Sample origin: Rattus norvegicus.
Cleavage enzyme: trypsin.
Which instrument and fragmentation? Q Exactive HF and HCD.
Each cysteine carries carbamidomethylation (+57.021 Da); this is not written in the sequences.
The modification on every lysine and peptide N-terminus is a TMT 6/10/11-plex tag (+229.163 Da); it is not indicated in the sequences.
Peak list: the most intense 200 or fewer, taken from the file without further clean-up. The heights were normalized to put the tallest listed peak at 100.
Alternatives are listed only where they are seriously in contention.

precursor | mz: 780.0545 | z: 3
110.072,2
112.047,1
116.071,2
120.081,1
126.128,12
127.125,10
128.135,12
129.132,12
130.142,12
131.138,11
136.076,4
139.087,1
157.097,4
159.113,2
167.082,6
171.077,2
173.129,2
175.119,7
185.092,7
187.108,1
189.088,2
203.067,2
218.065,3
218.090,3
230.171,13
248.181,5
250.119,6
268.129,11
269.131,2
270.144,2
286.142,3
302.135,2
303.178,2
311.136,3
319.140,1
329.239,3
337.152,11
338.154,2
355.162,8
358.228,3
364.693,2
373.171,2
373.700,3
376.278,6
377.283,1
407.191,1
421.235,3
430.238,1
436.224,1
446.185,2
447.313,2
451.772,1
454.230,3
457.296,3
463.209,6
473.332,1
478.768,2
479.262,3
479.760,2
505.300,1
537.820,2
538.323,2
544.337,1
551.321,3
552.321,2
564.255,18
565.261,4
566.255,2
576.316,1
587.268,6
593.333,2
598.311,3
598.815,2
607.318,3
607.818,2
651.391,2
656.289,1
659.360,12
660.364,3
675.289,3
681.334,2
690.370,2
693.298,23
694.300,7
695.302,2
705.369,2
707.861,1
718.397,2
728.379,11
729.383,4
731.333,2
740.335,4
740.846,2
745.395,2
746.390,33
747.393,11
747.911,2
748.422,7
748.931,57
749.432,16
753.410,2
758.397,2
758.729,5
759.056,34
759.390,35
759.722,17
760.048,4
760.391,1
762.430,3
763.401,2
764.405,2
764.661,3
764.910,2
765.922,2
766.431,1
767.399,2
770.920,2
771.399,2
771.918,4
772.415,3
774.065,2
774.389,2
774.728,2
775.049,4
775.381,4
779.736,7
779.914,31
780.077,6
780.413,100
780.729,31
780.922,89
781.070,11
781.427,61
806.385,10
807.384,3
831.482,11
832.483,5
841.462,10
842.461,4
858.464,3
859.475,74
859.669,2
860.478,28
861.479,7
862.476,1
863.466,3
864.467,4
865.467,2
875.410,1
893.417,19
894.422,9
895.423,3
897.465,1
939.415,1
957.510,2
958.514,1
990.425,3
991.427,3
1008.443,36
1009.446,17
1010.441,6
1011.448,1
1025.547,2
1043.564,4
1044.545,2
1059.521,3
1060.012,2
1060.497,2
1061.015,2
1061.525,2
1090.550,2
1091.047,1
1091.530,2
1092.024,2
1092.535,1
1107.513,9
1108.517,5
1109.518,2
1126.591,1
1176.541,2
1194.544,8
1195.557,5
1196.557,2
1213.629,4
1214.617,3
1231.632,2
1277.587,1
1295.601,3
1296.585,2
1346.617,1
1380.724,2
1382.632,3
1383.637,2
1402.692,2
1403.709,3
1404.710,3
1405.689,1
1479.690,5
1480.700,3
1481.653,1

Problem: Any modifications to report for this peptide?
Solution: Modifications to report: none.

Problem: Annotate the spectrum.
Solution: 126.128 reporter, 127.125 reporter, 128.135 reporter, 129.132 reporter, 130.142 reporter, 131.138 reporter, 157.097 PS-CO internal, 159.113 SV-CO internal, 167.082 PS-H2O internal, 171.077 ST-H2O internal, 175.119 y1, 185.092 PS internal, 187.108 SV internal, 189.088 ST internal, 203.067 SD internal, 230.171 whole tag, 268.129 PST-H2O internal, 269.131 PST-H2O internal isotope, 286.142 PST internal, 302.135 SVD internal, 303.178 y2, 329.239 b1, 373.171 PSTS internal, 446.185 y3-NH3, 457.296 b2, 463.209 y3, 564.255 y4, 565.261 y4 isotope, 587.268 PSTSVD internal, 659.360 b4, 660.364 b4 isotope, 675.289 y5-H2O, 693.298 y5, 694.300 y5 isotope, 695.302 y5 2nd isotope, 718.397 a5, 728.379 b5-H2O, 729.383 b5-H2O isotope, 731.333 y13-H2O^2, 746.390 b5, 747.393 b5 isotope, 806.385 y6, 807.384 y6 isotope, 831.482 a6, 832.483 a6 isotope, 841.462 b6-H2O, 842.461 b6-H2O isotope, 859.475 b6, 860.478 b6 isotope, 861.479 b6 2nd isotope, 862.476 b6 3rd isotope, 875.410 y7-H2O, 893.417 y7, 894.422 y7 isotope, 895.423 y7 2nd isotope, 990.425 y8-H2O, 991.427 y8-NH3, 1008.443 y8, 1009.446 y8 isotope, 1010.441 y8 2nd isotope, 1011.448 y8 3rd isotope, 1025.547 b8-H2O, 1043.564 b8, 1107.513 y9, 1108.517 y9 isotope, 1109.518 y9 2nd isotope, 1126.591 b9-H2O, 1176.541 y10-H2O, 1194.544 y10, 1195.557 y10 isotope, 1196.557 y10 2nd isotope, 1213.629 b10-H2O, 1214.617 b10-NH3, 1231.632 b10, 1277.587 y11-H2O, 1295.601 y11, 1382.632 y12, 1383.637 y12 isotope, 1479.690 y13, 1480.700 y13 isotope

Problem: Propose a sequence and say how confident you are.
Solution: VQSDSLPSTSVDSIETCQR
Est. probability: 99%
Alternatives: none

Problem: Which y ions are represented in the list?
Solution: y1, y2, y3, y4, y5, y6, y7, y8, y9, y10, y11, y12 and y13.

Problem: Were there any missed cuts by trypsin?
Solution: No missed sites.

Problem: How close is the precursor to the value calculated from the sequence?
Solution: Calculated m/z 780.0513 implies an error of +4.1 ppm.